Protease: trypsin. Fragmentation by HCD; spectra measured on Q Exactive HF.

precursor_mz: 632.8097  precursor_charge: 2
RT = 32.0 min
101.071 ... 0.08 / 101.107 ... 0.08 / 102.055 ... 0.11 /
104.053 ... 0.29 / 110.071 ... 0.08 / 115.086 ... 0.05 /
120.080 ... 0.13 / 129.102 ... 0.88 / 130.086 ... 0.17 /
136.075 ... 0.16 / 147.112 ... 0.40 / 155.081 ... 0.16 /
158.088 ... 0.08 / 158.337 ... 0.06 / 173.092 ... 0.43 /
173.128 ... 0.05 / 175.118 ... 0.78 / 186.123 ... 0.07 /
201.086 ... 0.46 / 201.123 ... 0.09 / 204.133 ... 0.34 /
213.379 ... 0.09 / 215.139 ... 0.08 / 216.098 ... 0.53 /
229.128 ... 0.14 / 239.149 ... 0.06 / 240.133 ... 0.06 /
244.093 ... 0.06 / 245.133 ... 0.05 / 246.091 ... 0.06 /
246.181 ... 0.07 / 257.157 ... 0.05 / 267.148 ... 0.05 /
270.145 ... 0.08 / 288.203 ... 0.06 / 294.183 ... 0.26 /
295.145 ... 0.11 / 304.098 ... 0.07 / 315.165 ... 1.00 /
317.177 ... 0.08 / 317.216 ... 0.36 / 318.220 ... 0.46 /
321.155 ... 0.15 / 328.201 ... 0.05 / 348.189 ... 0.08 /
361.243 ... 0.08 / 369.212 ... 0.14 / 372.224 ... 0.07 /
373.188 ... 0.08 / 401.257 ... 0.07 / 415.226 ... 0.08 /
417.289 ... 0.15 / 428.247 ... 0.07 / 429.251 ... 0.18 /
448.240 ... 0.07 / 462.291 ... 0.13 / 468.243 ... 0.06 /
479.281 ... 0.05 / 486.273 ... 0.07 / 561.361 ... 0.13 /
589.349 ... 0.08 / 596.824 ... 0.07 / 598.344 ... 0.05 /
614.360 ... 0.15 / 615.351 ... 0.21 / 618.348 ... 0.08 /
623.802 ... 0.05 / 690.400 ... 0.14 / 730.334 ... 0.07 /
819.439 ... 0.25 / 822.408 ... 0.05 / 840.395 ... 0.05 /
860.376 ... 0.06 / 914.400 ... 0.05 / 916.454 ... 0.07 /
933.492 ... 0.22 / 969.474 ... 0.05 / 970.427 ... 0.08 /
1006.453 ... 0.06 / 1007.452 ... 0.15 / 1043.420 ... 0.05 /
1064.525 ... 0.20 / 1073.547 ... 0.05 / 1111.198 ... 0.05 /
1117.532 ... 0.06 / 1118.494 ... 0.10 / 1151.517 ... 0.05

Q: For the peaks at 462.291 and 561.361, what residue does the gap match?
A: Peak-to-peak difference 99.070; matches valine (V), residue mass 99.068.

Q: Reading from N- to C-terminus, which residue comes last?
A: K (lysine).

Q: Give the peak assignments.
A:
y1 +K	147.112
y3 +TI	361.243
y4 +T	462.291
y5 +V	561.361
y6 +E	690.400
y7 +E	819.439
y8 +N	933.492
y9 +M	1064.525
b2 +AE	201.086
b10	1118.494
y1-H2O	129.102
y1-NH3	130.086
y8-NH3	916.454
a2	173.092
precursor-H2O++	623.802
Imm-K	101.107
Imm-E	102.055
Imm-M	104.053

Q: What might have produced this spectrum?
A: AEMNEEVTTIK
Estimated confidence: 0.99

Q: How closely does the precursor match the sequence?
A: Calc. m/z 632.8081, error +2.5 ppm.